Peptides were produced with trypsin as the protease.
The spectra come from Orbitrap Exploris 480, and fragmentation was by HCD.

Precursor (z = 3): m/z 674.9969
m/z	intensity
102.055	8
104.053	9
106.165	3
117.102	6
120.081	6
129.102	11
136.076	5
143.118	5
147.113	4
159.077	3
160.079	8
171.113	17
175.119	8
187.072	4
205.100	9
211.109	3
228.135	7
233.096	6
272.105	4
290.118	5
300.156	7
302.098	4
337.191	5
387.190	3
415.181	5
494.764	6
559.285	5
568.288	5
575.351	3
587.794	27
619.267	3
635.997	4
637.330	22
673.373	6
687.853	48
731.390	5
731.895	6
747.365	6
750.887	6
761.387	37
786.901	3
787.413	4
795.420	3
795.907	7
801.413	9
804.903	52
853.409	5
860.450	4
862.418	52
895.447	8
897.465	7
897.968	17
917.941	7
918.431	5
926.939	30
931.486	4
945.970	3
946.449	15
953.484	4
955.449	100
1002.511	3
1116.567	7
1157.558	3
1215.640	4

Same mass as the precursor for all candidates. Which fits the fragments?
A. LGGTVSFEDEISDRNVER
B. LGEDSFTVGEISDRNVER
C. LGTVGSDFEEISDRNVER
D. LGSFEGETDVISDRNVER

Answer: B, LGEDSFTVGEISDRNVER. Matched fragment ions of the b and y series: 9 for A, 16 for B, 8 for C and 7 for D.

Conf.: 0.99
Peak annotations: y17++ = 955.449, y15++ = 862.418, y14++ = 804.903, y12++ = 687.853, y13++ = 761.387, y16++ = 926.939, y10++ = 587.794, y11++ = 637.330, b2+ = 171.113, y17-H2O++ = 946.449, y1+ = 175.119, imm. E = 102.055, y16-H2O++ = 917.941, b3+ = 300.156, y5+ = 673.373, imm. F = 120.081, y8++ = 494.764, b4+ = 415.181, y16-NH3++ = 918.431, y5++ = 337.191, a2+ = 143.118, y9++ = 559.285, y15-H2O++ = 853.409, int(GED) = 302.098, int(GE) = 187.072, y10-NH3+ = 1157.558, a4+ = 387.190, int(GE-CO) = 159.077